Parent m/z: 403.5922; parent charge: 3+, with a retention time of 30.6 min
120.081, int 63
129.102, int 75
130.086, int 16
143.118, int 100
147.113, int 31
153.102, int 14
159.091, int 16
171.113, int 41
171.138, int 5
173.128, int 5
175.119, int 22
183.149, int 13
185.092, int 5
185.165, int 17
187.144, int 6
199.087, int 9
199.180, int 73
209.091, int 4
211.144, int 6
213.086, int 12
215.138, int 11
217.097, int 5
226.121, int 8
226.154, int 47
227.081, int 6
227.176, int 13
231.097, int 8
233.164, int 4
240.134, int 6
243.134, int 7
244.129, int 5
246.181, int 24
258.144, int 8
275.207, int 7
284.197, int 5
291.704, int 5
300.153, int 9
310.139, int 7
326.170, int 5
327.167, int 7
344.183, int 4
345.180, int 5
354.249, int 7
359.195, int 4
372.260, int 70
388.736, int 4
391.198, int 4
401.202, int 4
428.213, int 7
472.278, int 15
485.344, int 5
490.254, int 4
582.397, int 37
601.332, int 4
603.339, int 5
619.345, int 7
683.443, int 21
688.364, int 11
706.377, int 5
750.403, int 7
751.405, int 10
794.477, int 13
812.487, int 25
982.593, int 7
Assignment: LLGIETPLPKK
Assignment confidence: 99%
Formula: C57H101N13O15; Source protein: Intercellular adhesion molecule 1 (ICAM1, P05362); Neutral mass: 1207.755 Da; Order taken from the database: none
Marked peaks:
129.102,y1-H2O
130.086,y1-NH3
147.113,y1
199.180,a2
227.176,b2
275.207,y2
284.197,b3
291.704,y5++
300.153,int GIE
326.170,int IET-H2O
344.183,int IET
354.249,y3-H2O
372.260,y3
401.202,int GIET
485.344,y4
582.397,y5
683.443,y6
794.477,y7-H2O
812.487,y7
982.593,y9

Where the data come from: This sample is of Homo sapiens origin. Sample details: material: urine; clinical group: healthy; extract: protein fraction (ultrafiltration retentate, digested); fraction: fraction 6; method: LC-MS/MS, Q Exactive. The technique used to fragment the peptides was HCD.